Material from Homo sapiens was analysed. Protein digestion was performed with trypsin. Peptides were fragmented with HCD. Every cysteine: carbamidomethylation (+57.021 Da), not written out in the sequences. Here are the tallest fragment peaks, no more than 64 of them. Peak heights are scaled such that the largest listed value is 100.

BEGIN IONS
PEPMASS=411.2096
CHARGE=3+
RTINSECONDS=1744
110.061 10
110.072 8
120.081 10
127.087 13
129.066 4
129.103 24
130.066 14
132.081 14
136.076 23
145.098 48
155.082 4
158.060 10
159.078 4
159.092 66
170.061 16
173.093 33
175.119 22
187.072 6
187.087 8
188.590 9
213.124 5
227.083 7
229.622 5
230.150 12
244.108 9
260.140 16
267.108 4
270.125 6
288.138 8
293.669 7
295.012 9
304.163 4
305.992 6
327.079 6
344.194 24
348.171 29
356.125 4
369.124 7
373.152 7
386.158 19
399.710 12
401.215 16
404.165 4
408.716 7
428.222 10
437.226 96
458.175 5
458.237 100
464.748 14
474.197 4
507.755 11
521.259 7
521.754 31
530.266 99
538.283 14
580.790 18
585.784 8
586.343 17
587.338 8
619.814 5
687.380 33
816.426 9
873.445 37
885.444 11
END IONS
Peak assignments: 145.098: a2 | 155.082: b2-H2O | 159.078: GE-CO internal | 159.092: immonium W | 173.093: b2 | 175.119: y1 | 187.072: GE internal | 229.622: y4²⁺ | 230.150: TK internal | 244.108: WG internal | 260.140: TW-CO internal | 270.125: TW-H2O internal | 288.138: TW internal | 293.669: y5²⁺ | 304.163: y2 | 344.194: y6²⁺ | 373.152: WGE internal | 399.710: y7-H2O²⁺ | 401.215: y3 | 408.716: y7²⁺ | 428.222: y8-H2O²⁺ | 437.226: y8²⁺ | 458.237: y4 | 474.197: TWGE internal | 521.259: y9-H2O²⁺ | 521.754: y9-NH3²⁺ | 530.266: y9²⁺ | 580.790: y10²⁺ | 687.380: y6 | 816.426: y7 | 873.445: y8
Top hit: ATWGETKGPER - high, 99%
Molecular formula: C53H82N16O18
Mass error: +6.2 ppm
From protein: Calreticulin-3 (CALR3, Q96L12)
Residues: 331-341
Taxon: Homo sapiens
Residues the ladder does not order: none